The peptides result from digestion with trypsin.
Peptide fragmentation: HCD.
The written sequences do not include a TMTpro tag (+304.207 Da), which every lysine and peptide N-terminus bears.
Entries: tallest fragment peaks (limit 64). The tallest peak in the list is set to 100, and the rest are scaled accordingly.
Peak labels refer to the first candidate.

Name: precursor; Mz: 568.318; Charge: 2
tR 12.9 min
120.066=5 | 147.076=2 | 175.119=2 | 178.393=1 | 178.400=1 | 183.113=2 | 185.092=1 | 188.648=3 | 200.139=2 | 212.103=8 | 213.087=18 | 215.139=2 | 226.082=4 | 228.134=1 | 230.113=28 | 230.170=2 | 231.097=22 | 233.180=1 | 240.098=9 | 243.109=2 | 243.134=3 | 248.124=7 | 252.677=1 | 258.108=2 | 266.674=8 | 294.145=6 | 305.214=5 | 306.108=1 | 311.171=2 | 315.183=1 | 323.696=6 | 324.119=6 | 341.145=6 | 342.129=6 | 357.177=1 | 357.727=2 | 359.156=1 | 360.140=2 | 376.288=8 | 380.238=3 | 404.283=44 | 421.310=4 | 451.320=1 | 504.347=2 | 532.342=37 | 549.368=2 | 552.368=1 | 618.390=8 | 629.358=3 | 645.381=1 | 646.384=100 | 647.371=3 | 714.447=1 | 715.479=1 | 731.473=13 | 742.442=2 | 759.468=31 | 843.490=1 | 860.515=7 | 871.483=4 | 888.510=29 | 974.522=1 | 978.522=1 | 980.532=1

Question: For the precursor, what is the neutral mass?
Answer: The m/z less the proton mass (1.00728), all multiplied by 2, is 1134.621 Da.

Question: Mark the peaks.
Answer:
120.066 → y1
200.139 → internal-NL-CO
215.139 → internal-LE-CO
228.134 → internal-NL
230.113 → y2-H2O
231.097 → y2-NH3
240.098 → internal-EQ-H2O
243.109 → internal-QN
243.134 → internal-LE
248.124 → y2
258.108 → internal-EQ
305.214 → intact tag
357.177 → internal-NLE
359.156 → y3-H2O
360.140 → y3-NH3
376.288 → a1
404.283 → b1
504.347 → a2
532.342 → b2
618.390 → a3
629.358 → b3-NH3
646.384 → b3
731.473 → a4
742.442 → b4-NH3
759.468 → b4
860.515 → a5
871.483 → b5-NH3
888.510 → b5

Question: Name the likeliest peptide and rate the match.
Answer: VQNLEQT
Match confidence: firm

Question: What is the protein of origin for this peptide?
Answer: DNA polymerase epsilon subunit D (DPB4, Q04603), residues 190 to 196.

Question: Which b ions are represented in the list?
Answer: b1, b2, b3, b4 and b5.

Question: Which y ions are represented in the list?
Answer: y1 and y2.

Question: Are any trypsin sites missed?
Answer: None were missed.